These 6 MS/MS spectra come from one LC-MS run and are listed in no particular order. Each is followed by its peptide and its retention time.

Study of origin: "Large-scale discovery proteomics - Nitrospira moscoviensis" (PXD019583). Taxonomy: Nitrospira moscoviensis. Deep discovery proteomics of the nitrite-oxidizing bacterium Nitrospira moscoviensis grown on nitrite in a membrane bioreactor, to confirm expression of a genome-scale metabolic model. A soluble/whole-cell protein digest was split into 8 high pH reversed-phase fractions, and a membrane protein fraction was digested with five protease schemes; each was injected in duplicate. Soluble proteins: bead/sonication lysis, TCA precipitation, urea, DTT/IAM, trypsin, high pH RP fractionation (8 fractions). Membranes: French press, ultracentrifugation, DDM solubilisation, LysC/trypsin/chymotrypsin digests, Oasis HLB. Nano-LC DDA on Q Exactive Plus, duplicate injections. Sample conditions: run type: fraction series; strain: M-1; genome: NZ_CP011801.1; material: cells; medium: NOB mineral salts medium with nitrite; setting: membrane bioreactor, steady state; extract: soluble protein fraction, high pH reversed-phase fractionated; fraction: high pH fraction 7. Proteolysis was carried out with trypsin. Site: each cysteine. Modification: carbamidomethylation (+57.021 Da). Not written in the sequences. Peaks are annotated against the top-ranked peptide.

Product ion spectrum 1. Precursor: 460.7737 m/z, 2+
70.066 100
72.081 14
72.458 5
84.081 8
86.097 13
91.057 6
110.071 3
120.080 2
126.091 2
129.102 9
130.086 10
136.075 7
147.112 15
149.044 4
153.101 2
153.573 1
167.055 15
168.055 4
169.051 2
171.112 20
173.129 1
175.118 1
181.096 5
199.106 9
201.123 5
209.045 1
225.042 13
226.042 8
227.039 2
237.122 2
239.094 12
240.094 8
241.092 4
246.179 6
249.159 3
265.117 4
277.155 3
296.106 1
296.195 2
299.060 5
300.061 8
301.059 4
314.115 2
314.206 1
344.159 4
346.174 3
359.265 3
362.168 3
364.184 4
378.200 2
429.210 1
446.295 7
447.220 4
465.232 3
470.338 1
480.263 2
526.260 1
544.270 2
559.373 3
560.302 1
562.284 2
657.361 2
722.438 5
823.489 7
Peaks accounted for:
147.112  y(1)
246.179  y(2)
359.265  y(3)
446.295  y(4)
559.373  y(5)
722.438  y(6)
823.489  y(7)
199.106  b(2)
362.168  b(3)
562.284  b(5)
129.102  y(1)-H2O
130.086  y(1)-NH3
181.096  b(2)-H2O
344.159  b(3)-H2O
544.270  b(5)-H2O
657.361  b(6)-H2O
171.112  a(2)
173.129  int. IS-CO
201.123  int. IS
237.122  int. TY-CO
249.159  int. YI-CO
265.117  int. TY
277.155  int. YI
296.195  int. ISL-H2O
314.206  int. ISL
346.174  int. YIS-H2O
364.184  int. YIS
378.200  int. TYI
465.232  int. TYIS
70.066  immonium P
72.081  immonium V
84.081  immonium K-NH3
86.097  immonium L/I
136.075  immonium Y
Match: PTYISLVK (high, 99%)
Recorded at 43.8 min

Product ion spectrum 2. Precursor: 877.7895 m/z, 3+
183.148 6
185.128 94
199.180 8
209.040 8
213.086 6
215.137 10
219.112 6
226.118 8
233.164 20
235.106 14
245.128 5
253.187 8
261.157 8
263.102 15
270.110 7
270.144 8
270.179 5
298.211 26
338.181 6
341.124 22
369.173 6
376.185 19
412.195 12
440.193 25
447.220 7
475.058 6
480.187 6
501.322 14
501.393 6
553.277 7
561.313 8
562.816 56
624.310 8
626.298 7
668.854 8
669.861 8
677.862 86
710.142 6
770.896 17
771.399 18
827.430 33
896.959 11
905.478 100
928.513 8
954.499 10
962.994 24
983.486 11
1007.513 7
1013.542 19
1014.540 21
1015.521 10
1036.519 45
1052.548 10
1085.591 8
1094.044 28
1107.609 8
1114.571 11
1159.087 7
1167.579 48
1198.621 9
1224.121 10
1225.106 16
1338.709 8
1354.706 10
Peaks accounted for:
501.322  y(4)
562.816  y(9)^2
1354.706  y(11)
677.862  y(11)^2
770.896  y(13)^2
827.430  y(14)^2
905.478  y(16)^2
962.994  y(17)^2
1036.519  y(18)^2
1094.044  y(19)^2
1167.579  y(20)^2
1224.121  y(21)^2
185.128  b(2)
298.211  b(3)
1107.609  y(9)-NH3
668.854  y(11)-H2O^2
896.959  y(16)-NH3^2
233.164  int. IF-CO
235.106  int. FD-CO
261.157  int. IF
263.102  int. FD
270.179  int. GVI
376.185  int. IFD
447.220  int. FEGL
624.310  int. PLHFE
771.399  y(13)^2+i
Match: ALIFDFDGVIADTEPLHFEGLRR (high, 99%)
Recorded at 100.8 min

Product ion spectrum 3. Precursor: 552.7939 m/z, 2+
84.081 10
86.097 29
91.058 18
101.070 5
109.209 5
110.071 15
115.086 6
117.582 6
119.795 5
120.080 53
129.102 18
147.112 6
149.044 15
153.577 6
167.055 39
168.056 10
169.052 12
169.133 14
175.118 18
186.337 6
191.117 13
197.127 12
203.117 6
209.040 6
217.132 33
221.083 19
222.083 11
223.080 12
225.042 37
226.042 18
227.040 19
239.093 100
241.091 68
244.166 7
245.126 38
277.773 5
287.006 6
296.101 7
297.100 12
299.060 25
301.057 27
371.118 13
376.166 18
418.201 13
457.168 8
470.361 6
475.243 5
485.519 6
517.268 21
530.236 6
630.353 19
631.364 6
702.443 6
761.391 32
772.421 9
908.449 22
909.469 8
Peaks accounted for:
175.118  y(1)
418.201  y(4)
517.268  y(5)
630.353  y(6)
761.391  y(7)
197.127  b(2)
169.133  a(2)
376.166  int. PFM
86.097  immonium L/I
120.080  immonium F
Match: VPFMLVAGDR (high, 99%)
Recorded at 60.3 min

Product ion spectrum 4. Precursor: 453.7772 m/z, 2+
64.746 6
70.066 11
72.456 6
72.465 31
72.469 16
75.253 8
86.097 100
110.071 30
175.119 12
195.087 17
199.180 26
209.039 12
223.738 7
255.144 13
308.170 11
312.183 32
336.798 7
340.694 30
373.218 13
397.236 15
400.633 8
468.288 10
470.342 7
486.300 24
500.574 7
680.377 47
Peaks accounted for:
175.119  y(1)
373.218  y(3)
486.300  y(4)
312.183  y(5)^2
680.377  y(6)
340.694  y(6)^2
397.236  y(7)^2
255.144  y(2)-NH3
468.288  y(4)-H2O
199.180  a(2)
195.087  int. GH
308.170  int. LGH
70.066  immonium P
86.097  immonium L/I
110.071  immonium H
Match: ILGHLTPR (high, 99%)
Recorded at 22.1 min

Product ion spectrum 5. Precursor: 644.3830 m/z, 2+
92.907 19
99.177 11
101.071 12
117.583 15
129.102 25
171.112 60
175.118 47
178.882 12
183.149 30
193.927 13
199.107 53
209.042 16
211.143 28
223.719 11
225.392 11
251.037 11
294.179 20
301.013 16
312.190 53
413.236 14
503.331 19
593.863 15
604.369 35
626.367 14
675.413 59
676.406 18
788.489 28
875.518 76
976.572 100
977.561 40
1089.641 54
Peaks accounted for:
175.118  y(1)
503.331  y(4)
604.369  y(5)
675.413  y(6)
788.489  y(7)
875.518  y(8)
976.572  y(9)
1089.641  y(10)
593.863  y(11)^2
199.107  b(2)
312.190  b(3)
413.236  b(4)
294.179  b(3)-H2O
171.112  a(2)
183.149  int. PL-CO
211.143  int. PL
Match: TPLTSIATSLKR (high, 99%)
Recorded at 47.9 min

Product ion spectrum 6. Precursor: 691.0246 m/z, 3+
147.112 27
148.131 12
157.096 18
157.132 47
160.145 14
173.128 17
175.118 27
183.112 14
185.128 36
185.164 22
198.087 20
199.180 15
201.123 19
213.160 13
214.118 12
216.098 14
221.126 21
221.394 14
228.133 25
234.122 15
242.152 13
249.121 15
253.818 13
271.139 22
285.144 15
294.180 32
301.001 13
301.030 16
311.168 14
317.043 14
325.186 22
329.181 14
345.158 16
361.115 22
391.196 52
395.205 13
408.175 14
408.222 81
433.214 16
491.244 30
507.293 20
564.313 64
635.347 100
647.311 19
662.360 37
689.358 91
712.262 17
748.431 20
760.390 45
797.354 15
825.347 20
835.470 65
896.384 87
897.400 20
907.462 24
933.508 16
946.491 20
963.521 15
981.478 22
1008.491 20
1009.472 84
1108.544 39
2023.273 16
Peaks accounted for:
147.112  y(1)
294.180  y(2)
408.222  y(3)
507.293  y(4)
564.313  y(5)
635.347  y(6)
748.431  y(7)
835.470  y(8)
963.521  y(9)
185.128  b(2)
345.158  b(3)
896.384  b(8)
1009.472  b(9)
1108.544  b(10)
391.196  y(3)-NH3
946.491  y(9)-NH3
157.132  a(2)
981.478  a(9)
157.096  int. GV
173.128  int. SL-CO
183.112  int. SL-H2O
185.164  int. LV-CO
198.087  int. QS-H2O
201.123  int. SL
213.160  int. LV
214.118  int. VN
216.098  int. QS
228.133  int. VQ
271.139  int. GVN
311.168  int. QSL-H2O
329.181  int. QSL
361.115  int. ACE
Match: IACEIHDGLVQSLAGVNFK (high, 99%)
Recorded at 76.9 min